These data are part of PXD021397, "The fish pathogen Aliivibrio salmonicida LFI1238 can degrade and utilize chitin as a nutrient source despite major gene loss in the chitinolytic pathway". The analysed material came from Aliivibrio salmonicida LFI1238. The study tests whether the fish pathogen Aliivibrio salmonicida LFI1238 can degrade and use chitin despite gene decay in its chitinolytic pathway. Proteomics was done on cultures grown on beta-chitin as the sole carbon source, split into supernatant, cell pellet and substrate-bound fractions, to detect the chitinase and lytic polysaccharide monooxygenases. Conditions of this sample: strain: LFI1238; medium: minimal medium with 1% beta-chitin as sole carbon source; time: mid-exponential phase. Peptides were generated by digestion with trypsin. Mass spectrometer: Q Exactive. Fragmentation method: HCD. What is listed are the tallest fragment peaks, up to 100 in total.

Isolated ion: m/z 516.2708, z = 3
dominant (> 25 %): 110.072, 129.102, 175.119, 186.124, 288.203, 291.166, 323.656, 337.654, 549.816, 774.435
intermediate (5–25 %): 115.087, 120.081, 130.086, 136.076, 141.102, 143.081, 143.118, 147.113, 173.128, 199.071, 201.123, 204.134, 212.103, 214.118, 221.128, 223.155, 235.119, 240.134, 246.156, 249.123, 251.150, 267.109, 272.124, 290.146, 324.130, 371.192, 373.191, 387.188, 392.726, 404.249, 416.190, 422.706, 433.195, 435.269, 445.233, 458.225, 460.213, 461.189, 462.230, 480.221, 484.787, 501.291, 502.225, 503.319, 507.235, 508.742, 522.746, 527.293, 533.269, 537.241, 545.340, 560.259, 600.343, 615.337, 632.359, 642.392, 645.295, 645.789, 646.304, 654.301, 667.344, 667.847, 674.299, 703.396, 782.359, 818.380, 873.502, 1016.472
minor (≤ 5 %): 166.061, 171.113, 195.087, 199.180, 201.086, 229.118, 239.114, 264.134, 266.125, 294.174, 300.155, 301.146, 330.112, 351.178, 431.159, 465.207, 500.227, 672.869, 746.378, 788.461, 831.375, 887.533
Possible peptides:
- (+57.02)-GVHEGHVAAEVISGK (more likely than not)
Ions assigned:
immonium H: 110.072
y1-H2O: 129.102
y1-NH3: 130.086
y1: 147.113
a2: 186.124
y2: 204.134
b2: 214.118
int AAE: 272.124
y3: 291.166
int AEV: 300.155
int HEG: 324.130
b6++: 337.654
b3: 351.178
int VAAE: 371.192
b7++: 387.188
y4: 404.249
b8++: 422.706
y13+++: 445.233
b9++: 458.225
int HEGH: 461.189
b4: 480.221
y5: 503.319
b10++: 522.746
b5: 537.241
y6-NH3: 615.337
y6: 632.359
a6: 646.304
y13++: 667.344
y13++ iso1: 667.847
b6: 674.299
y7: 703.396
y8: 774.435
y9: 873.502